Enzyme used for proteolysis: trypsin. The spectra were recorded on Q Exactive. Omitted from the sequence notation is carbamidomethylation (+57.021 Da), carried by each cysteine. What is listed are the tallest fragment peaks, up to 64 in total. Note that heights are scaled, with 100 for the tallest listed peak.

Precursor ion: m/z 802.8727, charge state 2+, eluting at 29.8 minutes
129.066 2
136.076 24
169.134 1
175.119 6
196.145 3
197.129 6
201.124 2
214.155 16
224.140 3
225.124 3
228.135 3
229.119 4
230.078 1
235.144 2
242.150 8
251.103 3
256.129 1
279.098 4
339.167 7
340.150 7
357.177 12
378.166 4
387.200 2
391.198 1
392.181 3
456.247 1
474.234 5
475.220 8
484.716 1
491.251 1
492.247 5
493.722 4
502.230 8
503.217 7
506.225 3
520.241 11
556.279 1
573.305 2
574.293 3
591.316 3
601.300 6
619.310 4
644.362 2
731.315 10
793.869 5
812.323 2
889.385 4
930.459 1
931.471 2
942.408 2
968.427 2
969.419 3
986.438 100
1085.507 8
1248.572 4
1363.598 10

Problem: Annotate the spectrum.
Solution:
- y(1), 175.119
- y(3), 387.200
- y(4), 474.234
- y(6), 731.315
- y(8), 889.385
- y(9), 986.438
- y(9)++, 493.722
- y(10), 1085.507
- y(11), 1248.572
- y(12), 1363.598
- b(2), 242.150
- b(3), 357.177
- b(4), 520.241
- b(5), 619.310
- y(9)-H2O, 968.427
- y(9)-NH3, 969.419
- y(9)-H2O++, 484.716
- b(2)-H2O, 224.140
- b(2)-NH3, 225.124
- b(3)-H2O, 339.167
- b(3)-NH3, 340.150
- b(4)-H2O, 502.230
- b(4)-NH3, 503.217
- b(5)-H2O, 601.300
- a(2), 214.155
- a(4), 492.247
- a(5), 591.316
- prec-H2O++, 793.869
- int VP-CO, 169.134
- int VP, 197.129
- int ID-CO, 201.124
- int ID, 229.119
- int DY-CO, 251.103
- int PGT, 256.129
- int DY, 279.098
- int DYV, 378.166
- int IDY, 392.181
- int DYVP, 475.220
- int IDYV, 491.251
- imm Y, 136.076

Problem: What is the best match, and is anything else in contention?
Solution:
#1 QIDYVPGTPCSPDR | 99%

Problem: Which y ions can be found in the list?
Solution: y1, y3, y4, y6, y8, y9, y10, y11 and y12.